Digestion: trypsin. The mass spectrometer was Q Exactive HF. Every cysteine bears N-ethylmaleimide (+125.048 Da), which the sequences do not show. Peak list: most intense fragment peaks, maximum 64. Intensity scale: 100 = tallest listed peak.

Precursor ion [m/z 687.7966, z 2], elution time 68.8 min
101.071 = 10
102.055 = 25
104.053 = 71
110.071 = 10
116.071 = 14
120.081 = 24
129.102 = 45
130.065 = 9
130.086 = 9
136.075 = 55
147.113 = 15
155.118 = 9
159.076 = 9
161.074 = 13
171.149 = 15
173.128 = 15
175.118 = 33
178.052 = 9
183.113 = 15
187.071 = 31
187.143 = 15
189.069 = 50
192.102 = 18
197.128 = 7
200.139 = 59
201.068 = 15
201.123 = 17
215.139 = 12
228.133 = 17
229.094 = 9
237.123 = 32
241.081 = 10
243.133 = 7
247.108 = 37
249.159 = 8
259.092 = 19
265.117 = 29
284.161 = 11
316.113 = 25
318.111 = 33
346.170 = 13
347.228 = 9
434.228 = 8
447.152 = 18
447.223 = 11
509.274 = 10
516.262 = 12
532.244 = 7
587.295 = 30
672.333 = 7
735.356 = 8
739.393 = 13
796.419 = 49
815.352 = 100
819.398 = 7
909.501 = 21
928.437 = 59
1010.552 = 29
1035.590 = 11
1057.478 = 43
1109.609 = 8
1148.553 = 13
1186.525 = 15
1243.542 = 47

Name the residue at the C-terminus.
Arginine [R].

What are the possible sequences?
MGEEICACIR, probability 99%

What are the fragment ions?
mz,ion
815.352,y5
104.053,imm. M
928.437,y6
189.069,b2
1243.542,y9
1057.478,y7
318.111,b3
175.118,y1
587.295,y4
102.055,imm. E
316.113,internal-GEE
447.152,b4
1186.525,y8
161.074,a2
516.262,y3
Probable co-eluting peptide: YTVTLGGTSFTVK, 2+, precursor 687.37. Ions: y1 147.113, b2 265.117, y3 347.228, y7 739.393, y8 796.419, y9 909.501, y10 1010.552